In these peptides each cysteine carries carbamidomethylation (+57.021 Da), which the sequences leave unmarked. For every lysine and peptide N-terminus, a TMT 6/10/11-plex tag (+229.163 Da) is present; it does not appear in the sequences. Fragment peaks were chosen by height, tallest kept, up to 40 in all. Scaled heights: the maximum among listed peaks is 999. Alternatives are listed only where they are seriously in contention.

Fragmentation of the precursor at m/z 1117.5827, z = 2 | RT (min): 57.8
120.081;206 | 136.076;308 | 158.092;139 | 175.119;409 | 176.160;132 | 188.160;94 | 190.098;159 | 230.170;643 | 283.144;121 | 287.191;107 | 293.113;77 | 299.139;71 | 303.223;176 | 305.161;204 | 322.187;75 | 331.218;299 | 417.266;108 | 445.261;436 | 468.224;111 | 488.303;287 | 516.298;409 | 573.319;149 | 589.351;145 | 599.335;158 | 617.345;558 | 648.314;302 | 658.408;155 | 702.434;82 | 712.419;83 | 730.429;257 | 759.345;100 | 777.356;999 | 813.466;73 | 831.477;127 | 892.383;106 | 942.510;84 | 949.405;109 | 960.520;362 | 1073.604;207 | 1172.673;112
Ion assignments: 175.119: y1 | 322.187: y2 | 648.314: y4 | 777.356: y5 | 892.383: y6 | 949.405: y7 | 331.218: b1 | 445.261: b2 | 516.298: b3 | 617.345: b4 | 730.429: b5 | 831.477: b6 | 960.520: b7 | 1073.604: b8 | 1172.673: b9 | 158.092: y1-NH3 | 305.161: y2-NH3 | 468.224: y3-NH3 | 759.345: y5-H2O | 599.335: b4-H2O | 712.419: b5-H2O | 813.466: b6-H2O | 942.510: b7-H2O | 303.223: a1 | 417.266: a2 | 488.303: a3 | 589.351: a4 | 702.434: a5 | 293.113: int(EY) | 120.081: immonium F | 136.076: immonium Y | 230.170: cleaved tag
Sequence: TNATITELVIGN[Deamidated]EYYFR
Match confidence: firm, 99%
Other candidates: none
Mods: deamidation on N12
Elemental formula: C99[13C]4H157N22[15N]O32
Precursor error: +1.7 ppm
Bonds covered: 15 of 16
Source protein: Myosin-binding protein C, slow-type (Mybpc1, A0A571BEN1)
Neutral mass: 2233.151 Da

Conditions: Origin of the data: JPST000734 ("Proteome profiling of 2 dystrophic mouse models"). The sample was taken from Mus musculus. The peptides result from digestion with trypsin. Fragment spectra were generated by HCD and measured on Q Exactive.